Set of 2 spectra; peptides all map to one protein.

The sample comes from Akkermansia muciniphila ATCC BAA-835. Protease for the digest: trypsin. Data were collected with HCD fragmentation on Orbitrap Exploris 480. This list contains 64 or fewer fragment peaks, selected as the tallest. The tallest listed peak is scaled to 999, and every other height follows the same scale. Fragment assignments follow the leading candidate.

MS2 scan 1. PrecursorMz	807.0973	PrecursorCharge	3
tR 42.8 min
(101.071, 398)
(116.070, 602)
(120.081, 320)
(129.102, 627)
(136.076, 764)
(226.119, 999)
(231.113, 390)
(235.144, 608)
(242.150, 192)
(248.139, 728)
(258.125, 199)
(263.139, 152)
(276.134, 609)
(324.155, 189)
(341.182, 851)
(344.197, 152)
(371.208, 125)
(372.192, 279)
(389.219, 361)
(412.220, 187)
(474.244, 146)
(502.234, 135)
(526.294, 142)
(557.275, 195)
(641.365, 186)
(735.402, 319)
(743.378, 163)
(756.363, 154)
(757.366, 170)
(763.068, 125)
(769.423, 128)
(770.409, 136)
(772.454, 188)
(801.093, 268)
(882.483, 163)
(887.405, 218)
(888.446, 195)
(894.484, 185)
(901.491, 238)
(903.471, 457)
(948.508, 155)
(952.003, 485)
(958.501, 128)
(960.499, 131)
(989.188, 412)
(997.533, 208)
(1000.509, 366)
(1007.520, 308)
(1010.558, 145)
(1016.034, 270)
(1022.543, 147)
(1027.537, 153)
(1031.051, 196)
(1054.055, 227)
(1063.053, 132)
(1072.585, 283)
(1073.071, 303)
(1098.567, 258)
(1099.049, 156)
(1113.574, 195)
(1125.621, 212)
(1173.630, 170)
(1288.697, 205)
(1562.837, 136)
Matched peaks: 116.070 y1 +P | 341.182 y3 +PQ | 412.220 y4 +A | 641.365 y6 +KT | 769.423 y7 +Q | 997.533 y9 +DL | 1125.621 y10 +K | 1288.697 y11 +Y | 952.003 y17^2 | 1016.034 y18^2 +Q | 1072.585 y19^2 +I | 276.134 b2 +QF | 389.219 b3 +I | 226.119 y2-H2O | 324.155 y3-NH3 | 1007.520 y18-NH3^2 | 258.125 b2-H2O | 371.208 b3-H2O | 372.192 b3-NH3 | 557.275 b5-NH3 | 756.363 b7-H2O | 887.405 b8-H2O | 1113.574 b10-H2O | 1031.051 b18-H2O^2 | 101.071 a1 | 248.139 a2 | 801.093 prec-H2O^3 | 242.150 internal-IQ | 120.081 immonium F | 136.076 immonium Y
Plausible peptides:
* QFIQGAEMILYKDLQKTAPQP - 0.99

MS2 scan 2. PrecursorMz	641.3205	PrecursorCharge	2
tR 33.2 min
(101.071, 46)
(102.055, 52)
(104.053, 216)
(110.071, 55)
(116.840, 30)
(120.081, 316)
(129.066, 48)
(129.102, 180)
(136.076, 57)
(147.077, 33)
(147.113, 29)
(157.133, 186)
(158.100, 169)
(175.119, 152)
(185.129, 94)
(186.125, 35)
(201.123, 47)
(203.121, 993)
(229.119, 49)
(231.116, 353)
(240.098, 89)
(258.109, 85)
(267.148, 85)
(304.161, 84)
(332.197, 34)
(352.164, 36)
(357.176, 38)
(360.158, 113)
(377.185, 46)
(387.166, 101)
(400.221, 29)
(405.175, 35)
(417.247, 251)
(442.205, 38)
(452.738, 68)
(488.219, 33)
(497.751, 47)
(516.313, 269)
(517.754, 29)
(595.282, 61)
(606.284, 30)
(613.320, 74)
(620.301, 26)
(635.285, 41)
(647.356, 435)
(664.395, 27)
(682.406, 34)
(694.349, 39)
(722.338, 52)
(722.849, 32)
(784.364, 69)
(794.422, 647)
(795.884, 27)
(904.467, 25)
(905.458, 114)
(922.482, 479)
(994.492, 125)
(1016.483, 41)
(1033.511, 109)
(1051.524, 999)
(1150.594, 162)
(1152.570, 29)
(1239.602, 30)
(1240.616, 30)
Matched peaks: 175.119 y1 +R | 304.161 y2 +E | 417.247 y3 +L | 516.313 y4 +V | 647.356 y5 +M | 794.422 y6 +F | 922.482 y7 +Q | 1051.524 y8 +E | 1150.594 y9 +V | 231.116 b2 +MV | 360.158 b3 +E | 488.219 b4 +Q | 635.285 b5 +F | 400.221 y3-NH3 | 904.467 y7-H2O | 905.458 y7-NH3 | 452.738 y7-H2O^2 | 1033.511 y8-H2O | 517.754 y8-NH3^2 | 203.121 a2 | 201.123 internal-VE-CO | 229.119 internal-VE | 240.098 internal-EQ-H2O | 258.109 internal-EQ | 357.176 internal-VEQ | 387.166 internal-EQF-H2O | 405.175 internal-EQF | 101.071 immonium Q | 102.055 immonium E | 104.053 immonium M | 120.081 immonium F
Plausible peptides:
* MVEQFMVLER - 0.99

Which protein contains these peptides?
Glycosyltransferase RgtA/B/C/D-like domain-containing protein (Amuc_0313, B2UMU9).

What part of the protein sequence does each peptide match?
MVEQFMVLER (520-529), QFIQGAEMILYKDLQKTAPQP (605-625).

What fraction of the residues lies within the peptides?
They cover 5% of the protein, 31 of its 625 residues.